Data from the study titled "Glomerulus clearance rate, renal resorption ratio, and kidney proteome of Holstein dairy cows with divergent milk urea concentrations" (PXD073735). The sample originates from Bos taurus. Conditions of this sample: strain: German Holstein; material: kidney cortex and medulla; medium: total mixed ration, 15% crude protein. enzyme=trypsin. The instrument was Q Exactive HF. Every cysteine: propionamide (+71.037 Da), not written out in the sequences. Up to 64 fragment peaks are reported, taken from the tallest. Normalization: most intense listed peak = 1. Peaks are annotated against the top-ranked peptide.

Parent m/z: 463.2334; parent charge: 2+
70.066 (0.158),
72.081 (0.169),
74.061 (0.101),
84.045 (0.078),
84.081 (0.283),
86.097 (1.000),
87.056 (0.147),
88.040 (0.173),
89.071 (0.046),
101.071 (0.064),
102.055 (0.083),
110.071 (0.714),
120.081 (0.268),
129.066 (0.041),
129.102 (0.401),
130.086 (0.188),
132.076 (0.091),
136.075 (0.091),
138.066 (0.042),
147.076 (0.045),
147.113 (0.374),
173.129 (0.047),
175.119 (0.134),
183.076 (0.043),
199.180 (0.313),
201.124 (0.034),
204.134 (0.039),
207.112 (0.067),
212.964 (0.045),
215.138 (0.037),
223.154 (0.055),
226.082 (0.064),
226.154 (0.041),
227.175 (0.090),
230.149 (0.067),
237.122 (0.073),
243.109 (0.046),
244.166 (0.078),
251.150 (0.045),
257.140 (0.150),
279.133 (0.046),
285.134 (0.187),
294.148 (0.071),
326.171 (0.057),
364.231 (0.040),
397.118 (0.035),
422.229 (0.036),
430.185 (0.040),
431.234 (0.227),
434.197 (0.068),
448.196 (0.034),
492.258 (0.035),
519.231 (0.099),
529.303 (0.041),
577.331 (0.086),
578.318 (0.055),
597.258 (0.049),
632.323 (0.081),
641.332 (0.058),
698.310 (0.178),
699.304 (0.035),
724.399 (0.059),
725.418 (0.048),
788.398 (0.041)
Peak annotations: 86.097 = immonium L/I | 110.071 = immonium H | 129.102 = y_1-H2O | 147.113 = y_1 | 84.081 = immonium K-NH3 | 120.081 = immonium F | 431.234 = precursor-CH4SO^2 | 130.086 = y_1-NH3 | 285.134 = b_2 | 257.140 = a_2 | 519.231 = b_4 | 136.075 = immonium Y | 577.331 = y_5-CH4SO | 632.323 = b_5 | 294.148 = y_2 | 230.149 = y_2-CH4SO | 724.399 = y_6-CH4SO | 641.332 = y_5 | 788.398 = y_6 | 430.185 = b_3-H2O | 448.196 = b_3
Peptide candidates: {"HFYALM[+15.9949]K": 0.99}
Theoretical neutral mass: 924.4528 Da | Precursor error: -0.6 ppm | Share of listed intensity explained: 58% | Bond coverage: 6 of 6 | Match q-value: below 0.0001 | Protein: 2-oxoadipate dehydrogenase complex component E1 (DHTKD1, A0A3Q1M6S6) | Location: 813-819 | Precursor neutral mass: 924.452 Da | Order taken from the database: none